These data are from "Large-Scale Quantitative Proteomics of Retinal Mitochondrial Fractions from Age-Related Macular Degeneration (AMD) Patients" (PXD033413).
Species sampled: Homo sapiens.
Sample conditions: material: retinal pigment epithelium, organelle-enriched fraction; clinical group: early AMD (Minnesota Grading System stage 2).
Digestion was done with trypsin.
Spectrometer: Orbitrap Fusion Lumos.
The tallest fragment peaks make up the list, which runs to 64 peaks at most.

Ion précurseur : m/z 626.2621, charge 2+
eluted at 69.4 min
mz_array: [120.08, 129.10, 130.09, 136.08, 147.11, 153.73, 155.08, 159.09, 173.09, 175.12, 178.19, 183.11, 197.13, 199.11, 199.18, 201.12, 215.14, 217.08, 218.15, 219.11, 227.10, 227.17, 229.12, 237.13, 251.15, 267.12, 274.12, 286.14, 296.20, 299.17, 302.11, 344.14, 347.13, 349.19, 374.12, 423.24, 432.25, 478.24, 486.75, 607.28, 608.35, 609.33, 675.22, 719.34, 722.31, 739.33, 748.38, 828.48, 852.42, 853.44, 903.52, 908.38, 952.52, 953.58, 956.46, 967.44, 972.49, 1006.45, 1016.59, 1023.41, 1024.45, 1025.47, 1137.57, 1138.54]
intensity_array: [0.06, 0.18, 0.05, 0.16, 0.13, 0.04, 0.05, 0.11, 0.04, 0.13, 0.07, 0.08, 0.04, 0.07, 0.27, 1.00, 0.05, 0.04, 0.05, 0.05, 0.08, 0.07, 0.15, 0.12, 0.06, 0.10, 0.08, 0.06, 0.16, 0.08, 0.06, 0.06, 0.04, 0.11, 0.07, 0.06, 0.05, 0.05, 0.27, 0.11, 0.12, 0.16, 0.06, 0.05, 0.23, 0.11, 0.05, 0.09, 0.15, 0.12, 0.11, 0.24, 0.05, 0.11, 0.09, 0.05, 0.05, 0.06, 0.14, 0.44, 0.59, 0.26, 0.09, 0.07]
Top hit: DLDWDEEMAK (99%)
Modifications: none | Theoretical neutral mass: 1250.5125 Da | Mass error: -2.3 ppm | Matched intensity: 37% | Backbone bonds with an ion: 8 of 9 | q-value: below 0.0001 | From protein: Acyl-CoA synthetase short-chain family member 3, mitochondrial (ACSS3, Q9H6R3) | Protein positions: 270-279 | Species: Homo sapiens | Neutral mass: 1250.510 Da
Ions assigned:
- 147.11: y1
- 218.15: y2
- 349.19: y3
- 478.24: y4
- 607.28: y5
- 722.31: y6
- 908.38: y7
- 1023.41: y8
- 229.12: b2
- 344.14: b3
- 129.10: y1-H2O
- 130.09: y1-NH3
- 201.12: a2
- 374.12: internal DEE
- 159.09: Imm-W